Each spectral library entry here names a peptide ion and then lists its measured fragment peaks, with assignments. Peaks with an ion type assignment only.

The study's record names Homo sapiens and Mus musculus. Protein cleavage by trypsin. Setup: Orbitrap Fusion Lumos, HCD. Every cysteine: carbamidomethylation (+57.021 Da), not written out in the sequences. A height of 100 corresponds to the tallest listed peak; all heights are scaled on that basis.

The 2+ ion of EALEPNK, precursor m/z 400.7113
147.113	19	y1+
173.092	10	a2+
183.076	9	b2-H2O+
201.087	5	b2+
212.103	14	int PN
215.139	11	int LE-CO
243.134	14	int LE
244.129	6	y4++
261.156	20	y2+
296.160	9	b3-H2O+
340.197	4	y3-H2O+
358.209	100	y3+
469.241	32	y4-H2O+
487.250	11	y4+
600.336	10	y5+
671.373	6	y6+
Estimated probability: 99%

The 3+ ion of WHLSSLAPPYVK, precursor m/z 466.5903
147.113	6	y1+
159.092	3	Imm-W
233.128	4	int PY-CO
246.181	8	y2+
251.150	4	int HL
261.123	11	int PY
302.179	38	y5++
324.146	20	b2+
358.176	8	int PPY
360.192	7	int PYV
409.244	5	y3+
437.229	12	b3+
457.244	12	int PPYV
506.252	4	b4-H2O+
506.297	46	y4+
524.261	4	b4+
583.299	3	a5+
593.283	21	b5-H2O+
603.350	100	y5+
611.293	18	b5+
674.386	16	y6+
696.382	8	a6+
706.367	22	b6-H2O+
724.377	26	b6+
767.418	3	a7+
795.413	9	b7+
Estimated probability: 99%